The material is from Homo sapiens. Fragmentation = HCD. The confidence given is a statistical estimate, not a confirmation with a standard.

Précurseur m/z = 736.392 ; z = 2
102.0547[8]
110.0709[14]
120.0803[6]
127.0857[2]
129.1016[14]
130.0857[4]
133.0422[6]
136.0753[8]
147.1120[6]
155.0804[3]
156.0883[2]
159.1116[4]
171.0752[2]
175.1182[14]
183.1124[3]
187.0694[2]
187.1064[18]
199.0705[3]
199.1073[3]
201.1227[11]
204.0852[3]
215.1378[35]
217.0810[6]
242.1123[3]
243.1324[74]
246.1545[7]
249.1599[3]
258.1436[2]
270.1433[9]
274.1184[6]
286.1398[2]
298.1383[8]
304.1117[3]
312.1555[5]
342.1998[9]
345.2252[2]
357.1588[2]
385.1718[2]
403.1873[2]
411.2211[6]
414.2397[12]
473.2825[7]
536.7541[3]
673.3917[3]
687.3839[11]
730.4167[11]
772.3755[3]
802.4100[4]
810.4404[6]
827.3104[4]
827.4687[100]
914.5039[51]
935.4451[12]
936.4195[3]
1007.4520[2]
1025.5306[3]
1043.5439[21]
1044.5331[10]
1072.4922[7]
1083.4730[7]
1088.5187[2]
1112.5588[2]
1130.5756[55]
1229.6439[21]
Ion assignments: [(175.1182, "y1"), (246.1545, "y2"), (345.2252, "y3"), (473.2825, "y4"), (673.3917, "y6"), (730.4167, "y7"), (827.4687, "y8"), (414.2397, "y8^2"), (914.5039, "y9"), (1043.5439, "y10"), (1130.5756, "y11"), (1229.6439, "y12"), (243.1324, "b2"), (342.1998, "b3"), (810.4404, "y8-NH3"), (1025.5306, "y10-H2O"), (1112.5588, "y11-H2O"), (411.2211, "b4-H2O"), (215.1378, "a2"), (127.0857, "internal PG-CO"), (155.0804, "internal PG"), (159.1116, "internal VS-CO"), (183.1124, "internal SI-H2O"), (187.1064, "internal VS"), (199.0705, "internal SE-H2O"), (201.1227, "internal SI"), (217.0810, "internal SE"), (242.1123, "internal SPG"), (258.1436, "internal GSI"), (304.1117, "internal SES"), (102.0547, "immonium E")]
Candidate: LEVSESPGSIQVAR (confident)
Modifications: none | Protein match: Immunoglobulin superfamily member 11 (IGSF11, Q5DX21) | Residues: 23-36 | Species: Homo sapiens | Neutral mass: 1470.769 Da | Residues the ladder does not order: L1-E2, S9-I10